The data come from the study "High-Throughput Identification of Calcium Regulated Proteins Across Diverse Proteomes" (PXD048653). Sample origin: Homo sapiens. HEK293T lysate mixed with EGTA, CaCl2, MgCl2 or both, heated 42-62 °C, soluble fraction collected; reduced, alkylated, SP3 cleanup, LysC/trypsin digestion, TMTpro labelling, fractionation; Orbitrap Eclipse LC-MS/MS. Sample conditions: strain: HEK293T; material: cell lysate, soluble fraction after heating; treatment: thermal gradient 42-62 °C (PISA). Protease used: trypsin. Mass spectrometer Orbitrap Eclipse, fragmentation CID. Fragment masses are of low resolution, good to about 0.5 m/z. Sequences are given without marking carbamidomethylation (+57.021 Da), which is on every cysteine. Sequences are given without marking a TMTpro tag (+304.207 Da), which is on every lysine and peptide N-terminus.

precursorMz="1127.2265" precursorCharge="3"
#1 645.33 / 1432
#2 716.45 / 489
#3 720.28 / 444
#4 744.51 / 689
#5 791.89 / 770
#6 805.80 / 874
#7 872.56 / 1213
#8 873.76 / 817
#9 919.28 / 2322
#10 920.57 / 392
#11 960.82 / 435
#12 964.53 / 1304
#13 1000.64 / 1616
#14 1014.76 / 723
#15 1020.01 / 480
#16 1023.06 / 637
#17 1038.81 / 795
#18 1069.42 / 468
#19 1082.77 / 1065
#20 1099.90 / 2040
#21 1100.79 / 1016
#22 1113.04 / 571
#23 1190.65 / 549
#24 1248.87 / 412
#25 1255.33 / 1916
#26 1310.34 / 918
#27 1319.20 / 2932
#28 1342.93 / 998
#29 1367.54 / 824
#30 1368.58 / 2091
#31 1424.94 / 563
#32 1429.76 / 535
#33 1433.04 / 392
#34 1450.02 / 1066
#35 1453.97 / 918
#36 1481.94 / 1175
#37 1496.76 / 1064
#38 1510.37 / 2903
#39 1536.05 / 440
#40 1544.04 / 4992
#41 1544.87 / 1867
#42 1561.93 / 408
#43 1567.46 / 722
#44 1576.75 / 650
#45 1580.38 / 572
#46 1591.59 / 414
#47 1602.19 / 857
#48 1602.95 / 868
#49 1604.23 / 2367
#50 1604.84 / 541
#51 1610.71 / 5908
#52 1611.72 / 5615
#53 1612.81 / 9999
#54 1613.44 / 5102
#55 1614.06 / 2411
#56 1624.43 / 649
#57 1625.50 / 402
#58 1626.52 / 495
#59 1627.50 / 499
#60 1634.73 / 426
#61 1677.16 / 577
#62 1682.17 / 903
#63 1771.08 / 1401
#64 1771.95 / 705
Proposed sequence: GGPEVQQVPAGERPLW(diox)FICSGMGTQWR 80%
Neutral mass: 3378.658 Da
Peak annotations: 744.51 [b(5)]; 805.80 [b(13)^2]; 872.56 [b(6)]; 1000.64 [b(7)]; 1082.77 [y(9)]; 1099.90 [b(8)]; 1100.79 [b(8) iso1]; 1342.93 [y(11)]; 1367.54 [b(22)^2]; 1368.58 [y(23)^2]; 1433.04 [y(24)^2]; 1453.97 [b(12)]; 1771.08 [y(14)]; 1771.95 [y(14) iso1]